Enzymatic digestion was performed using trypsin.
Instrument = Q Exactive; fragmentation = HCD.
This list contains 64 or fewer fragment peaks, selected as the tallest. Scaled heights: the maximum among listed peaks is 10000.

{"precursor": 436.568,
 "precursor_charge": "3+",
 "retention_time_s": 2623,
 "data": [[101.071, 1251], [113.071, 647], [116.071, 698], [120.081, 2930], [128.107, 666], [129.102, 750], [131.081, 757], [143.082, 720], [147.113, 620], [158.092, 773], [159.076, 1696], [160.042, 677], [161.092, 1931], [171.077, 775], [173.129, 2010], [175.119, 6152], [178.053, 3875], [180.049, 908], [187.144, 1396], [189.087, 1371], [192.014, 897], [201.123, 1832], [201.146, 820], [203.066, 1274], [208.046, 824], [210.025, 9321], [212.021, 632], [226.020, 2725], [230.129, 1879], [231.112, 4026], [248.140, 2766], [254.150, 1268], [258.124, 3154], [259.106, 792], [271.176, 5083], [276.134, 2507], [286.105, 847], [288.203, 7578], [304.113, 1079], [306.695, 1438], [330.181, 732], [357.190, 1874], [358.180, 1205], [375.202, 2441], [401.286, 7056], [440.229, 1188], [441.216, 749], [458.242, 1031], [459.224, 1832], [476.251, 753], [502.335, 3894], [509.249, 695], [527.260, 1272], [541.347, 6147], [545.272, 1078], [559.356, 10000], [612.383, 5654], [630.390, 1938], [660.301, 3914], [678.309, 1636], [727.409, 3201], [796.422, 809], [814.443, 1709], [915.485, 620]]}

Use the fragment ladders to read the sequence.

Precursor m/z 436.568, charge 3+, neutral mass 1306.682 Da.

In the y series, reading runs from the C-terminus and begins at water plus a proton (19.018):
y1 175.119: +156.101 = R
y2 288.203: +113.084 = L/I
y3 401.286: +113.083 = L/I
y4 502.335: +101.049 = T
y5 559.356: +57.021 = G
y6 630.390: +71.034 = A
Between the last y ion and the whole peptide (MH+): 677.30 = a stretch that the mass alone does not identify

Reading the b ions from the N-terminus, with a proton (1.007) as the start:
b2 276.134: +275.127 = maybe F + Q, or K + M(+15.99); order not shown
b3 375.202: +99.068 = V
b4 476.251: +101.049 = T
b6 678.309: +202.058 = maybe A + M, or D + S; order not shown

Together the steps give (275.127 Da)VT(202.058 Da)AGTLLR, with each open stretch written as its mass. L stands for leucine or isoleucine, which have the same mass.

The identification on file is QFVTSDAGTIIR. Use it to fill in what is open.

- QF: calculated 275.127, observed 275.127
- SD: calculated 202.059, observed 202.058
Peptide mass: 1306.688 Da (calculated).

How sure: near certain
Peak assignments: a1+ 101.07, imm. F 120.08, int. GT-CO 131.08, y1-NH3+ 158.09, int. GT 159.08, int. TS-CO 161.09, int. TS-H2O 171.08, int. VT-CO 173.13, y1+ 175.12, int. TS 189.09, int. VT 201.12, y3++ 201.15, int. SD 203.07, a2+ 248.14, b2-H2O+ 258.12, b2-NH3+ 259.11, y2-NH3+ 271.18, b2+ 276.13, int. TSD-H2O 286.11, y2+ 288.20, int. TSD 304.11, y6-H2O++ 306.70, b3-H2O+ 357.19, b3-NH3+ 358.18, b3+ 375.20, y3+ 401.29, b4-H2O+ 458.24, b4-NH3+ 459.22, b4+ 476.25, y4+ 502.34, y5-H2O+ 541.35, b5-H2O+ 545.27, y5+ 559.36, y6-H2O+ 612.38, y6+ 630.39, b6-H2O+ 660.30, b6+ 678.31, y7-H2O+ 727.41, y8-H2O+ 814.44, y9-H2O+ 915.49